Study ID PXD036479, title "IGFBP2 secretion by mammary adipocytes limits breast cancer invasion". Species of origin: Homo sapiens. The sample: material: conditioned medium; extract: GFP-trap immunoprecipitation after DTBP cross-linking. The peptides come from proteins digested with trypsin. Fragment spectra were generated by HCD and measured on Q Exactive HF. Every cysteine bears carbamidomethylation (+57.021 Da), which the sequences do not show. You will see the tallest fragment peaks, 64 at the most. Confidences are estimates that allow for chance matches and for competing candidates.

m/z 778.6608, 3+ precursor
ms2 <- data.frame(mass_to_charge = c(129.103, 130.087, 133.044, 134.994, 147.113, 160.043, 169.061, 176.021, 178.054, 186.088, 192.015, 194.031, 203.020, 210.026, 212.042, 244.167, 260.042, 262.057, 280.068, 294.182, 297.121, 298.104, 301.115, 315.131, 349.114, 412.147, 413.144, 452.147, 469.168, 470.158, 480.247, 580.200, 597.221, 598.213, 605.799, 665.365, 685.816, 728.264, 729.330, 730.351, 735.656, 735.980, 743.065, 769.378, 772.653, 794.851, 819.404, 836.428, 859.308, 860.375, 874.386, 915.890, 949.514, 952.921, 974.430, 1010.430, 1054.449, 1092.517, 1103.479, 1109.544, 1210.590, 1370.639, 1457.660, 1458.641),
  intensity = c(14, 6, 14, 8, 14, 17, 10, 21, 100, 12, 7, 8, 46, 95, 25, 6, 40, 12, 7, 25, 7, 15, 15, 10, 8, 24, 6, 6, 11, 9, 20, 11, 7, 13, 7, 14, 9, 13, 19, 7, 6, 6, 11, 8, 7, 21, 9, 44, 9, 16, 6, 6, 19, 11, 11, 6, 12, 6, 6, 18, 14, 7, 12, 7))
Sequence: QGEN(deam)GQMMSCTCLGNGKGEFK
Match confidence: probable
Next best: none close
Mods: deamidation on N4; Molecular formula: C92H148N28O35S4; Precursor mass error: +2.6 ppm; Intensity explained: 49%; Source protein: Fibronectin (FN1, P02751); Location: 2358-2378; Taxon: Homo sapiens; Neutral mass: 2332.961 Da; Residues the ladder does not order: G5-Q6, G14-N15, G16-K17, G18-E19
Matched peaks:
129.103	y1-H2O
130.087	y1-NH3
133.044	imm(C(cam))
147.113	y1
169.061	b2-NH3
186.088	b2
294.182	y2
297.121	b3-H2O
298.104	b3-NH3
301.115	int(N(deam)GQ)
315.131	b3
412.147	b4-H2O
469.168	b5-H2O
470.158	b5-NH3
480.247	y4
598.213	b6-NH3
605.799	y11++
665.365	y6
685.816	y12++
728.264	b7-H2O
729.330	y13++
735.980	y20+++
772.653	prec-H2O+++
794.851	y14++
819.404	y8-NH3
836.428	y8
859.308	b8-H2O
860.375	y15++
915.890	y16-NH3++
949.514	y9
952.921	y17++
1010.430	y18++
1092.517	y10-NH3
1109.544	y10
1210.590	y11
1457.660	y13